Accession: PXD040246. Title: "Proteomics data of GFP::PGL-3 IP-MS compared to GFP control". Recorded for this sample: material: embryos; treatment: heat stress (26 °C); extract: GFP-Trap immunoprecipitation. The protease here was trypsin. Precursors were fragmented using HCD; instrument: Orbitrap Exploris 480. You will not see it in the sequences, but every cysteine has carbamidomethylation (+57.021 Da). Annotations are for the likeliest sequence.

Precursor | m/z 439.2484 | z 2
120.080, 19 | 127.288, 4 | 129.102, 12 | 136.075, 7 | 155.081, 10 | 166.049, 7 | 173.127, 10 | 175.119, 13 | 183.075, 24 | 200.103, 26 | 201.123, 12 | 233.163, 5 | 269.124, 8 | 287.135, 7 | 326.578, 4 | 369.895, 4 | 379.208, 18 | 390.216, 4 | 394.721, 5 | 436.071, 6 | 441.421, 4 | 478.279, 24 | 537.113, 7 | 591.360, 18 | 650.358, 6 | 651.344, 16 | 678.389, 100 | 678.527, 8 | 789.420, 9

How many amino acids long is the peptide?
Length: 8 residues.

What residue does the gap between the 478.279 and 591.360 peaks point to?
The interval measures 113.081 and matches leucine or isoleucine (L/I), residue mass 113.084.

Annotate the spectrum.
* 120.080 = imm(F)
* 173.127 = internal-SI-CO
* 175.119 = y1
* 183.075 = b2-NH3
* 200.103 = b2
* 201.123 = internal-SI
* 269.124 = b3-H2O
* 287.135 = b3
* 379.208 = y3
* 394.721 = y7-H2O(2+)
* 478.279 = y4
* 591.360 = y5
* 678.389 = y6
* 789.420 = y7-NH3

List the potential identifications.
1) AQSIVFGR (99%)

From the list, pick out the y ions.
y1, y3, y4, y5 and y6.

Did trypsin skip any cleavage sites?
There are none.

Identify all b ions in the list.
b2 and b3.